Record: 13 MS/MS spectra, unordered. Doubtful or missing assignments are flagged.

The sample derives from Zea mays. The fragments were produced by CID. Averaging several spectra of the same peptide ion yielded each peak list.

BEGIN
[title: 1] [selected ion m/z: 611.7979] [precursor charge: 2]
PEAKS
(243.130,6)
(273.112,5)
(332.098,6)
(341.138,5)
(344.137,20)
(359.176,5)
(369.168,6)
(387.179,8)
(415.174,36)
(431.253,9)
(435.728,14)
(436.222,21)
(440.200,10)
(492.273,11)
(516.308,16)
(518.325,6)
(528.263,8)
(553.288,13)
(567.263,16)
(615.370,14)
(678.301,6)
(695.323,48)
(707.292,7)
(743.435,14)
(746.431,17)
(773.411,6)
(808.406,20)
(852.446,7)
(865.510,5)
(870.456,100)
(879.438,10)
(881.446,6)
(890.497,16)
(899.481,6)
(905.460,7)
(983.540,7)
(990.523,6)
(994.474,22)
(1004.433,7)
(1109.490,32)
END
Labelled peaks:
b3+ 344.137
a4+ 387.179
b4+ 415.174
y3+ 436.222
b5+ 528.263
y4+ 567.263
y5-NH3+ 678.301
y5+ 695.323
y6+ 808.406
y7+ 879.438
y8+ 994.474
y9+ 1109.490
Likeliest peptide: IDDAIQMFNR (0.99)
Elemental formula: C52H83N15O17S | Matched intensity: 42% | Bond coverage: 7 of 9

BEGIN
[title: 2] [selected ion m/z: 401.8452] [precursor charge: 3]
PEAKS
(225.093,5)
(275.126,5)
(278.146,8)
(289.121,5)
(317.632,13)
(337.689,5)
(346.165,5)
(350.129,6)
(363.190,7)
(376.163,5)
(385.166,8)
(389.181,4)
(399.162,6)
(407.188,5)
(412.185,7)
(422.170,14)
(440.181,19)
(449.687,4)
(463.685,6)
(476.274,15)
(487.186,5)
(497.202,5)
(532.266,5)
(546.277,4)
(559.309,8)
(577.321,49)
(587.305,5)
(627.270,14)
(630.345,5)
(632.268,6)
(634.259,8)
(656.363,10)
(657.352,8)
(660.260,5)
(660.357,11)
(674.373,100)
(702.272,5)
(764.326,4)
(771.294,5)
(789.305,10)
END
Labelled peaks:
b2+ 225.093
y2+ 278.146
b6++ 289.121
b7++ 317.632
GYE internal 350.129
y3-H2O+ 389.181
b8++ 399.162
y3+ 407.188
a5+ 412.185
b5-H2O+ 422.170
b5+ 440.181
b9++ 463.685
HGYE internal 487.186
y5+ 627.270
b7+ 634.259
y6+ 764.326
Likeliest peptide: HSGTGHGYEMK (0.99)
Elemental formula: C50H74N16O17S | Matched intensity: 31% | Bond coverage: 6 of 10

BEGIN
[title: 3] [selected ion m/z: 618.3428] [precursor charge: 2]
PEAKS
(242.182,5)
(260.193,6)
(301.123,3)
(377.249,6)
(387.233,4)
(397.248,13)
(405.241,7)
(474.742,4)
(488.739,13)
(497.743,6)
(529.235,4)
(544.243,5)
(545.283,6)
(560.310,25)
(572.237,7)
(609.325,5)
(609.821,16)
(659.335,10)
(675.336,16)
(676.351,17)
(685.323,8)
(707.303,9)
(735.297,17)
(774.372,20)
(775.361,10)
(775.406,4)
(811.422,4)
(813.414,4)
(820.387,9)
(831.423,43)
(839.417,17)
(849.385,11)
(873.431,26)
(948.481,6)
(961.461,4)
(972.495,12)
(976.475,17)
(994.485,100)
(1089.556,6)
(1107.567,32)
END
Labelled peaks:
b2+ 242.182
y2+ 260.193
YH internal 301.123
a3+ 377.249
b3-H2O+ 387.233
y3+ 397.248
b3+ 405.241
b8++ 488.739
y8++ 497.743
DYHL internal 529.235
b9++ 545.283
y4+ 560.310
parent-H2O++ 609.325
parent-NH3++ 609.821
b6-NH3+ 659.335
y5+ 675.336
b6+ 676.351
a7+ 811.422
y7-H2O+ 813.414
y7+ 831.423
b7+ 839.417
a8+ 948.481
b8+ 976.475
y8+ 994.485
b9+ 1089.556
y9+ 1107.567
Likeliest peptide: KIYGVDYHLK (0.99)
Elemental formula: C59H90N14O15 | Matched intensity: 73% | Bond coverage: 8 of 9

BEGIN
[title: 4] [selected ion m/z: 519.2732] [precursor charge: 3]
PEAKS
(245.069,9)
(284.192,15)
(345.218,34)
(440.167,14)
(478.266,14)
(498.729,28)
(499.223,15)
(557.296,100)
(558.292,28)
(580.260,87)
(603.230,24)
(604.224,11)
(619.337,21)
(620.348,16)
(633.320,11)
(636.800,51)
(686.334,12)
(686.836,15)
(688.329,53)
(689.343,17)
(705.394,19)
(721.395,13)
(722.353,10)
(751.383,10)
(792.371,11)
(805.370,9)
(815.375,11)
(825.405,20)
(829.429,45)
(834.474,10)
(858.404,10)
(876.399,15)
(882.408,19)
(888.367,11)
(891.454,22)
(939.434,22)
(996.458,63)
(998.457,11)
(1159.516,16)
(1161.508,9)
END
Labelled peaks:
b3+ 284.192
y3+ 345.218
y10++ 498.729
y10++ isotope 499.223
y5+ 557.296
y5+ isotope 558.292
y11++ 580.260
y12++ 636.800
y13++ 686.334
y13++ isotope 686.836
y6+ 688.329
y6+ isotope 689.343
y8+ 882.408
y9+ 939.434
y10+ 996.458
y11+ 1159.516
Likeliest peptide: IAVLYGGGHMPDLGR (0.99)
Elemental formula: C69H110N20O19S | Matched intensity: 62% | Bond coverage: 9 of 14

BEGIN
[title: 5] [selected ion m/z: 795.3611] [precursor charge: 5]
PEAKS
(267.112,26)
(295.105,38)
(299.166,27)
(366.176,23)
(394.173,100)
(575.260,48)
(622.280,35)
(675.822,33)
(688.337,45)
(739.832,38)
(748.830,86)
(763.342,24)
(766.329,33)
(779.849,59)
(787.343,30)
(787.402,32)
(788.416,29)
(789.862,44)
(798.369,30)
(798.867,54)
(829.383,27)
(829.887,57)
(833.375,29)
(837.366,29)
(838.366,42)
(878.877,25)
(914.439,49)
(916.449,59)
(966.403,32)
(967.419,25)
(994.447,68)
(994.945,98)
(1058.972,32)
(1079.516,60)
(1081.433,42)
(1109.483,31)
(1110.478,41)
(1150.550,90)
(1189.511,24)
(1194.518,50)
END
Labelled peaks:
b14-H2O++ 739.832
b14++ 748.830
y13++ 779.849
b15-NH3++ 789.862
b15++ 798.369
b15++ isotope 798.867
y14++ 829.383
y16++ 914.439
y17++ 994.447
y17++ isotope 994.945
y18++ 1058.972
y19++ 1109.483
y20++ 1189.511
Likeliest peptide: KHTEVAFDHSAGDTVC(+57.02)TEC(+57.02)GLVLEAHSVDETSEWR (0.60)

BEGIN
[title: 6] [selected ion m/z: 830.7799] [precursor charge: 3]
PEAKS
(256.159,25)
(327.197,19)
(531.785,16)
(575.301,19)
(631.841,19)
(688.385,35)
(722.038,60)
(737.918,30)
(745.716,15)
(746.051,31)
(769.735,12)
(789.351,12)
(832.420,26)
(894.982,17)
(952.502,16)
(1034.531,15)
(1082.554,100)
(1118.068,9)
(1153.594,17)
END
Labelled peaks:
b3+ 256.159
b4+ 327.197
y11++ 531.785
y12++ 575.301
y13++ 631.841
y14++ 688.385
y15++ 737.918
y21+++ 745.716
y21+++ isotope 746.051
PYDQWV internal 789.351
y17++ 894.982
y18++ 952.502
y20++ 1082.554
y21++ 1118.068
y22++ 1153.594
Likeliest peptide: LAAAPYDQWVLLSPAGGSPRPPAR (0.90)
Elemental formula: C114H176N32O31 | Matched intensity: 77% | Bond coverage: 10 of 23

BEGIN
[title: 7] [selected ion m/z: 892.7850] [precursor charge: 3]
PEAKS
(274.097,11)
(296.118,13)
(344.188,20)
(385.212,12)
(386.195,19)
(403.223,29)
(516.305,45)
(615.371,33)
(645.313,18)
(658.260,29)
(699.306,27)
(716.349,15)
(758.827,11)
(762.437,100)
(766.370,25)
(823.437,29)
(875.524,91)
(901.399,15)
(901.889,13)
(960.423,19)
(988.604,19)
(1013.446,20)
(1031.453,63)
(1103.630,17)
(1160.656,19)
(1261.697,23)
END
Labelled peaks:
TGD internal 274.097
b3-H2O+ 344.188
y3-H2O+ 385.212
y3-NH3+ 386.195
y3+ 403.223
y4+ 516.305
y5+ 615.371
b6+ 645.313
b7+ 716.349
y6+ 762.437
y15++ 823.437
y7+ 875.524
b9+ 960.423
y8+ 988.604
b10-H2O+ 1013.446
b10+ 1031.453
y9+ 1103.630
y10+ 1160.656
y11+ 1261.697
Likeliest peptide: ITFPGEADEAPDTATGDIIFVLQQK (0.99)
Elemental formula: C120H186N28O41 | Matched intensity: 82% | Bond coverage: 13 of 24

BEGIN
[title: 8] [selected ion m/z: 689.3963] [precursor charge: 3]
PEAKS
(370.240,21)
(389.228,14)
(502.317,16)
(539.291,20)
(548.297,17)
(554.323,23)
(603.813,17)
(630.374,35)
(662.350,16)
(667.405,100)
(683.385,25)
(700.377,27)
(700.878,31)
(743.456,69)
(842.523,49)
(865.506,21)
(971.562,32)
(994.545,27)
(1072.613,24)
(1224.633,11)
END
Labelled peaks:
b4+ 370.240
y4+ 502.317
b11-H2O++ 539.291
b11++ 548.297
b6+ 554.323
b12-H2O++ 603.813
y5+ 630.374
b13++ 662.350
b7+ 667.405
parent-H2O+++ 683.385
y12++ 700.377
y12++ isotope 700.878
y6+ 743.456
y7+ 842.523
b9+ 865.506
y8+ 971.562
b10+ 994.545
y9+ 1072.613
b12+ 1224.633
Likeliest peptide: KGAIPSLPTETEVLQLIEK (0.99)
Elemental formula: C93H160N22O30 | Matched intensity: 98% | Bond coverage: 10 of 18

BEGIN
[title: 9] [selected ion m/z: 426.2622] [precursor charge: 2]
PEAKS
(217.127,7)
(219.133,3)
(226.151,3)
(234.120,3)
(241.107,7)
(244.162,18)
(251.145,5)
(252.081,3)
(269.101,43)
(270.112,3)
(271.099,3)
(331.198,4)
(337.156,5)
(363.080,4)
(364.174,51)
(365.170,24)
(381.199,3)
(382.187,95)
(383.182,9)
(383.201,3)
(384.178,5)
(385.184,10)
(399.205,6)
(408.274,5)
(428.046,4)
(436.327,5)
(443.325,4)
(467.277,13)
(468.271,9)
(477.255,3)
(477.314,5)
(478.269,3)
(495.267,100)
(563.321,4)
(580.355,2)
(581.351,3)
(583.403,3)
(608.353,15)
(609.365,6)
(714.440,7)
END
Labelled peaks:
y2-H2O+ 226.151
a2+ 241.107
y2+ 244.162
b2+ 269.101
b3-H2O+ 364.174
b3+ 382.187
a4+ 467.277
b4-H2O+ 477.255
b4+ 495.267
a5+ 580.355
y5+ 583.403
b5+ 608.353
b5+ isotope 609.365
y6+ 714.440
Likeliest peptide: HMLIIPK (0.98)
Elemental formula: C40H70N10O8S | Matched intensity: 72% | Bond coverage: 5 of 6

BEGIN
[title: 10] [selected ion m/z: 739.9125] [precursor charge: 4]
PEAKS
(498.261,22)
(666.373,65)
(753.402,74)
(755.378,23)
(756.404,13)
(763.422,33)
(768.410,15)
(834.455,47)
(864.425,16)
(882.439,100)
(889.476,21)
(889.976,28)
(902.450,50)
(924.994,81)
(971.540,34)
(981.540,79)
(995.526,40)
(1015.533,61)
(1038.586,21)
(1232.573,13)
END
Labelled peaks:
y9++ 498.261
y6+ 666.373
y7+ 753.402
b7+ 755.378
b14++ 768.410
y8-H2O+ 864.425
y8+ 882.439
b16++ 889.476
b16++ isotope 889.976
b8+ 902.450
b17++ 924.994
y18++ 971.540
b18++ 981.540
y9+ 995.526
b9+ 1015.533
Likeliest peptide: KGEELPTFIPPKPTLEALIESGYSLVK (0.90)
Elemental formula: C138H222N30O41 | Matched intensity: 85% | Bond coverage: 10 of 26

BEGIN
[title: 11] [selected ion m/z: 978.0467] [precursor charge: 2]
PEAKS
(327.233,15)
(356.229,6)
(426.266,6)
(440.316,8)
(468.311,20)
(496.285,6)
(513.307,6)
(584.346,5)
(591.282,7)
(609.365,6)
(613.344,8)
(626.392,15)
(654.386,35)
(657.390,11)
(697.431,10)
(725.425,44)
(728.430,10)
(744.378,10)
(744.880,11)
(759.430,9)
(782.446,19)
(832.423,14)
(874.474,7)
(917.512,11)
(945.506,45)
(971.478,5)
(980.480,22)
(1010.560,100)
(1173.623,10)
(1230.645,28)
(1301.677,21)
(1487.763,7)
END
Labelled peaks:
a5+ 440.316
b5+ 468.311
a6+ 626.392
b6+ 654.386
y7+ 657.390
a7+ 697.431
b7+ 725.425
y8+ 728.430
y15++ 744.378
y15++ isotope 744.880
b8+ 782.446
a9+ 917.512
b9+ 945.506
y11+ 1010.560
y12+ 1173.623
y13+ 1230.645
y14+ 1301.677
y15+ 1487.763
Likeliest peptide: IGAILWAGYPGQAGGLAIAR (0.90)
Elemental formula: C91H143N25O23 | Matched intensity: 77% | Bond coverage: 7 of 19

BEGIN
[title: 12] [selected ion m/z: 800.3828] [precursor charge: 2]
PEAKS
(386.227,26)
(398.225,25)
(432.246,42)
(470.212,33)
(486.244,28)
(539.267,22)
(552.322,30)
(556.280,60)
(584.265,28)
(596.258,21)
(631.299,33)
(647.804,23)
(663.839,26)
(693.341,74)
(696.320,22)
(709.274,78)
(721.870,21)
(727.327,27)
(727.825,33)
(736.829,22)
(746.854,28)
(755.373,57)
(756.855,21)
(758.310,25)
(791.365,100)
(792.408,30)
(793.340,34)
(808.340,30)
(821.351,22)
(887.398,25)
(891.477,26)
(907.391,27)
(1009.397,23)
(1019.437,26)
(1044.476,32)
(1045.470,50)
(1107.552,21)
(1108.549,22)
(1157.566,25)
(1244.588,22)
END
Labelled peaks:
b5+ 556.280
b6+ 693.341
y12++ 696.320
y6+ 709.274
b13++ 727.327
b13++ isotope 727.825
parent-H2O++ 791.365
b7+ 792.408
y7+ 808.340
b8+ 891.477
y8+ 907.391
y9+ 1044.476
b10+ 1107.552
b10+ isotope 1108.549
y10+ 1157.566
y11+ 1244.588
Likeliest peptide: HAFSLHVVDTEGC(+57.02)K (0.99)
Elemental formula: C69H106N20O22S | Matched intensity: 48% | Bond coverage: 9 of 13

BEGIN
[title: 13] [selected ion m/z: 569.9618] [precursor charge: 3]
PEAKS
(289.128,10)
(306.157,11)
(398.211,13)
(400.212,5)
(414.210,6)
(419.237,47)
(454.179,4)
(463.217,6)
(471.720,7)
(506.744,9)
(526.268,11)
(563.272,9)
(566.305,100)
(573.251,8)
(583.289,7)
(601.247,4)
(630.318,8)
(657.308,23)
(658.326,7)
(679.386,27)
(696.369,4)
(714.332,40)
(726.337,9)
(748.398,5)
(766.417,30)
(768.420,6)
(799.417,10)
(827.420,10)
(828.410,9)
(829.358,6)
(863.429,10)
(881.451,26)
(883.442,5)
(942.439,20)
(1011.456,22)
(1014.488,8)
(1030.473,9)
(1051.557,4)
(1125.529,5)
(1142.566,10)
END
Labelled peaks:
y2-NH3+ 289.128
y2+ 306.157
b3+ 398.211
b8++ 414.210
y3+ 419.237
DSLF internal 463.217
b9++ 471.720
b5+ 526.268
y4+ 566.305
y10-NH3++ 583.289
b6+ 657.308
y5+ 679.386
b7+ 714.332
y6-H2O+ 748.398
y6+ 766.417
a8+ 799.417
b8+ 827.420
b8+ isotope 828.410
y7-H2O+ 863.429
y7+ 881.451
b9+ 942.439
b10-H2O+ 1011.456
y9+ 1051.557
b11+ 1142.566
Likeliest peptide: IFHGAMGLDSLFLMR (0.99)
Elemental formula: C78H122N20O19S2 | Matched intensity: 81% | Bond coverage: 10 of 14